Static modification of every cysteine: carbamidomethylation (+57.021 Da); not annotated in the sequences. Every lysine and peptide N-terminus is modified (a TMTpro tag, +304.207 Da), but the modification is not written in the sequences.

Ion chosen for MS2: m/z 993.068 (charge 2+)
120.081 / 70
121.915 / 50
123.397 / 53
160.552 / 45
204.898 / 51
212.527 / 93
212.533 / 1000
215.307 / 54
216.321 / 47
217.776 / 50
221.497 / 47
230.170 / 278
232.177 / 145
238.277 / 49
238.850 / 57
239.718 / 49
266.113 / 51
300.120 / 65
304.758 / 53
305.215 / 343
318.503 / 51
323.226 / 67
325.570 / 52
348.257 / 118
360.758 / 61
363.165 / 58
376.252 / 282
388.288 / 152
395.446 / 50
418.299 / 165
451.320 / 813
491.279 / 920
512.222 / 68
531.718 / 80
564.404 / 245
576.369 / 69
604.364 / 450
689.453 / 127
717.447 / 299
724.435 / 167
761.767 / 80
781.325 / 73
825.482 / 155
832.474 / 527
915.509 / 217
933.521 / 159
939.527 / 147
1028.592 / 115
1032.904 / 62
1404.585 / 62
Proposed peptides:
* ADLLDTINTCIK 0.99
Modifications: only the fixed ones | Formula: C74[13C]14H151N17[15N]4O27S | Monoisotopic mass: 1984.1160 Da | Backbone bonds with an ion: 11 of 11 | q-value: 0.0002 | Taxon: Rattus norvegicus | Measured neutral mass: 1984.121 Da
Labelled peaks: b2 at 491.279; y1 at 451.320; b5 at 832.474; b3 at 604.364; intact tag at 305.215; b4 at 717.447; b1 at 376.252; y2 at 564.404; b6-H2O at 915.509; y3 at 724.435; b6 at 933.521; y4 at 825.482; y5 at 939.527; a4 at 689.453; a1 at 348.257; b7-H2O at 1028.592; a3 at 576.369

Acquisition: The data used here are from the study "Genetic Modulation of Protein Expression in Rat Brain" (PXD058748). Organism(s): Rattus norvegicus. Recorded for this sample: material: whole brain. Protein cleavage by trypsin. Instrument = Orbitrap Fusion; fragmentation = HCD.